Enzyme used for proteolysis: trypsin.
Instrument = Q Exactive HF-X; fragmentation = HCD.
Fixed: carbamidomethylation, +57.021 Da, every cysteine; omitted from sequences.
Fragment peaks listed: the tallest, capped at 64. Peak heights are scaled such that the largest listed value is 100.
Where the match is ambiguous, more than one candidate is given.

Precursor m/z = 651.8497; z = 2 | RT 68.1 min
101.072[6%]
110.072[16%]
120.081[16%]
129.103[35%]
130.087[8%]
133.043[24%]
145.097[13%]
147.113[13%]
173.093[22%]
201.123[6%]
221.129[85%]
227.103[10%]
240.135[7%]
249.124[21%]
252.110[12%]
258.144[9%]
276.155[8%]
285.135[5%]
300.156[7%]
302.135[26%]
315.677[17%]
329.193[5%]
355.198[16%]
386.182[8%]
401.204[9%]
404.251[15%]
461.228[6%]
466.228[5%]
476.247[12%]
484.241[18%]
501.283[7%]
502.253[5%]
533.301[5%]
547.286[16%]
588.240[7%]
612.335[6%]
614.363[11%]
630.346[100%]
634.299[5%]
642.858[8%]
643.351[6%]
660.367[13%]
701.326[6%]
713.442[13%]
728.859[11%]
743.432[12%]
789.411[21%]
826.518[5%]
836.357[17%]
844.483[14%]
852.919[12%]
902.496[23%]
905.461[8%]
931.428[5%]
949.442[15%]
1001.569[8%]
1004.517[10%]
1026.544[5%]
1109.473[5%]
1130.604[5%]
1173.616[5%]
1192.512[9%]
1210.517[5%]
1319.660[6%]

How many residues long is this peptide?
A total of 13 residues.

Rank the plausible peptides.
TAEVLELAGNASK
Confidence: 99%
Alternatives: nothing close

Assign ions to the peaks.
129.103 (y1-H2O), 130.087 (y1-NH3), 145.097 (a2), 147.113 (y1), 173.093 (b2), 300.156 (internal AEV), 302.135 (b3), 401.204 (b4), 476.247 (y5), 501.283 (y10++), 547.286 (y6), 660.367 (y7), 789.411 (y8), 902.496 (y9), 1001.569 (y10), 1130.604 (y11)

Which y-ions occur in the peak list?
y1, y5, y6, y7, y8, y9, y10 and y11.